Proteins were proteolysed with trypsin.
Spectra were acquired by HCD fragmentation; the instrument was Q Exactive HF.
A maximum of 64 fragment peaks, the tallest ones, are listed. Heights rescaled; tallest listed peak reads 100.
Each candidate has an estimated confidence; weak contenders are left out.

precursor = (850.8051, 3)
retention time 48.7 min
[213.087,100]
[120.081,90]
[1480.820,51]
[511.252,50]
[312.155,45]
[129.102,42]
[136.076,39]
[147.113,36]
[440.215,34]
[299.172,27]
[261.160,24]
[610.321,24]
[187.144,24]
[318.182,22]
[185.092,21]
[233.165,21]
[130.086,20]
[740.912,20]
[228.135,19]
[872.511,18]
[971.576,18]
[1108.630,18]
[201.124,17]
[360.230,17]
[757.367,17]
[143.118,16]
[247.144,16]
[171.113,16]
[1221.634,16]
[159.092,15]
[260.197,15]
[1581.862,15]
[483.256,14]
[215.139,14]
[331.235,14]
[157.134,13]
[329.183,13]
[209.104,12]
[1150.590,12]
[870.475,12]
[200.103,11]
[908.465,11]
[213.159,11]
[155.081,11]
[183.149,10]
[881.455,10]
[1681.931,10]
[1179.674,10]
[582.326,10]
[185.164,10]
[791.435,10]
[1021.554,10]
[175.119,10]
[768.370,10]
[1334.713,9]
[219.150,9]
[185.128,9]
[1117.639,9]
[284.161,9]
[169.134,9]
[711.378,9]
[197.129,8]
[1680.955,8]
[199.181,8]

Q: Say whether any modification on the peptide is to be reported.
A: No, none to report.

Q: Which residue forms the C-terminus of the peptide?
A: Lysine [K].

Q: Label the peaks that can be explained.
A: y1 (147.11); y2 (260.20); y3 (331.24); y8 (872.51); y9 (971.58); y10 (1108.63); y11 (1179.67); y14 (1480.82); y14++ (740.91); y15 (1581.86); y15++ (791.44); b2 (213.09); b3 (312.16); b4 (440.22); b5 (511.25); b6 (610.32); b8 (870.48); y1-H2O (129.10); y1-NH3 (130.09); a2 (185.09); a3 (284.16); a5 (483.26); a6 (582.33); int. AV-CO (143.12); int. PG (155.08); int. AL-CO (157.13); int. AV (171.11); int. AL (185.13); int. IV-CO (185.16); int. QA (200.10); int. VT (201.12); int. AH (209.10); int. IV (213.16); int. VF-CO (219.15); int. VQ (228.14); int. FI-CO (233.17); int. VF (247.14); int. FI (261.16); int. VQA (299.17); int. AVF (318.18); int. VFI (360.23); imm F (120.08)

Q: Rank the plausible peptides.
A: {"PDVQAVFIVTPGFAHVDALLEAIK": "almost certain"}

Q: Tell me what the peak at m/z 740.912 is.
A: At m/z 740.912 the ion is y14++, which denotes the last 14 residues (PGFAHVDALLEAIK), charge 2+.